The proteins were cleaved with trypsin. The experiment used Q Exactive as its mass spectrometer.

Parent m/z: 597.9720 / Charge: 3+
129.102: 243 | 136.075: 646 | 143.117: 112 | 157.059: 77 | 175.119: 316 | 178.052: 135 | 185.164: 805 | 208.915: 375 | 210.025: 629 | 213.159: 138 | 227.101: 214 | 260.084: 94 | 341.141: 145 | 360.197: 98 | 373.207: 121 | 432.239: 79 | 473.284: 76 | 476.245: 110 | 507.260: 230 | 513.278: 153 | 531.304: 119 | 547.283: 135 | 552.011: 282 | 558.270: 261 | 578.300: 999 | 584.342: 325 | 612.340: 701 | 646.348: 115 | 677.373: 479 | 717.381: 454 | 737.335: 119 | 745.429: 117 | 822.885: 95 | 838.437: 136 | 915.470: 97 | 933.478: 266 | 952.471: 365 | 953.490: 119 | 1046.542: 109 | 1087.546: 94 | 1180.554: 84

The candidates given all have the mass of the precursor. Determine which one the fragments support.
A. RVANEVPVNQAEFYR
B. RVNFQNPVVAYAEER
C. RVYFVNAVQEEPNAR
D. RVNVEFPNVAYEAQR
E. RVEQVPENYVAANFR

Choice E, RVEQVPENYVAANFR.

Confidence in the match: 0.90
Fragment ions: 175.12 (y(1)); 507.26 (y(4)); 578.30 (y(5)); 677.37 (y(6)); 1180.55 (y(10)); 513.28 (b(4)); 612.34 (b(5)); 838.44 (b(7)); 952.47 (b(8)); 558.27 (b(9)++); 584.34 (a(5)); 227.10 (internal PE); 341.14 (internal PEN); 136.08 (immonium Y)